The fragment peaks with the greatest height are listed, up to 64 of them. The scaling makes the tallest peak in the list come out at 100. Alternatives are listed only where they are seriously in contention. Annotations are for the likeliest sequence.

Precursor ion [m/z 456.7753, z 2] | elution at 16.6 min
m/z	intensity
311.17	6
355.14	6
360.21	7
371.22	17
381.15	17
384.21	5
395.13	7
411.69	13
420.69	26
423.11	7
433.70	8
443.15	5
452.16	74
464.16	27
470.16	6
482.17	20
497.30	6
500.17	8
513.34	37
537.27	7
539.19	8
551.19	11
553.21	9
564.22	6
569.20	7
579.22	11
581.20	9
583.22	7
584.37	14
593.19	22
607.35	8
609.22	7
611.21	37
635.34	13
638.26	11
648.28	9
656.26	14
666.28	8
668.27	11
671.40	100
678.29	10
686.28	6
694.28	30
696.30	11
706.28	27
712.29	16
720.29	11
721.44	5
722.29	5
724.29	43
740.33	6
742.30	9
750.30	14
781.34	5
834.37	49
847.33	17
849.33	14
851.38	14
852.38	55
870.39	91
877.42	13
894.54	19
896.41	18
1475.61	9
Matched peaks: y(5) at 513.34, y(6) +A at 584.37, y(7) +S at 671.40, b(3)-H2O at 311.17, b(6)-NH3 at 537.27, b(7)-H2O at 635.34
Likeliest peptide: QLSAGPVLK (probable)
Modified residues: none; Calculated monoisotopic mass: 911.5440 Da; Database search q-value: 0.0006; Source protein: fumarate reductase (NADH) (PDIGIT_LOCUS4557, A0A9W4UC20); Position in protein: 518-526; Organism: Periconia digitata; Observed mass: 911.536 Da

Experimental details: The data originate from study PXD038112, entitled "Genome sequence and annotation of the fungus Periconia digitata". The sample analysed here came from Periconia digitata. Recorded for this sample: strain: Y3 (CNCM I-4278); material: mycelium. Cleavage enzyme: trypsin. Mass spectrometer used: timsTOF Pro.